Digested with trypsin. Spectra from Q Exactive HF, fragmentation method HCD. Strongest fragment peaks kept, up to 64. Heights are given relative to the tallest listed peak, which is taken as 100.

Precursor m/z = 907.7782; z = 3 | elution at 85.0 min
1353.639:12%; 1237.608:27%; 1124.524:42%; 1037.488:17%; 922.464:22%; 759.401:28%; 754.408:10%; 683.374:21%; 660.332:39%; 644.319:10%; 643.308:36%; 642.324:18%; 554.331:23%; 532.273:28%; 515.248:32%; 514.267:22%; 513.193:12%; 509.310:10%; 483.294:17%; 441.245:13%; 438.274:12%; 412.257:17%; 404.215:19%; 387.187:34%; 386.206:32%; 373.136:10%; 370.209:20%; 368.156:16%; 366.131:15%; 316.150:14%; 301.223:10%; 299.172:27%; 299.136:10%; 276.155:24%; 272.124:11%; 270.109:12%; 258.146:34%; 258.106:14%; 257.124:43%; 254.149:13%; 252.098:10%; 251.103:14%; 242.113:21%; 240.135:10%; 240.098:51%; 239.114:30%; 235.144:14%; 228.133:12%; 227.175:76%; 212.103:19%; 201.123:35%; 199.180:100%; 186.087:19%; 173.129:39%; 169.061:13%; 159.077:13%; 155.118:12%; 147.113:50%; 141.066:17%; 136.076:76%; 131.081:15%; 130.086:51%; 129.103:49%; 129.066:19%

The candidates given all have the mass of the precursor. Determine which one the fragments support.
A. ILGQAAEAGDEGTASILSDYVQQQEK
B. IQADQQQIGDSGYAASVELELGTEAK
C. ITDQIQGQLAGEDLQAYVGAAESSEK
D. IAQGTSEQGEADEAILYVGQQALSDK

Best fit: A
Matched b and y ions by option: 16 for A, 1 for B, 2 for C and 2 for D.

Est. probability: 99%
Peak labels:
* 199.180 = a_2
* 136.076 = Imm-Y
* 227.175 = b_2
* 130.086 = y_1-NH3
* 240.098 = int(QE-H2O)
* 147.113 = y_1
* 129.103 = y_1-H2O
* 257.124 = int(QQ)
* 1124.524 = y_9
* 173.129 = int(SI-CO)
* 660.332 = y_5
* 643.308 = y_5-NH3
* 201.123 = int(SI)
* 387.187 = y_3-NH3
* 258.146 = y_2-H2O
* 386.206 = y_3-H2O
* 515.248 = y_4-NH3
* 532.273 = y_4
* 759.401 = y_6
* 1237.608 = y_10
* 299.172 = int(LGQ)
* 276.155 = y_2
* 554.331 = b_6
* 514.267 = y_4-H2O
* 922.464 = y_7
* 683.374 = b_7
* 370.209 = int(LGQA)
* 404.215 = y_3
* 186.087 = int(GQ)
* 129.066 = int(AG)
* 642.324 = y_5-H2O
* 412.257 = b_4
* 141.066 = int(GT-H2O)
* 483.294 = b_5
* 1037.488 = y_8
* 366.131 = int(SDY)
* 131.081 = int(GT-CO)
* 316.150 = int(LSD)
* 258.106 = int(QE)
* 159.077 = int(GT)
* 1353.639 = b_15-H2O
* 228.133 = int(VQ)
* 272.124 = int(AAE)
* 373.136 = int(EAGD)
* 754.408 = b_8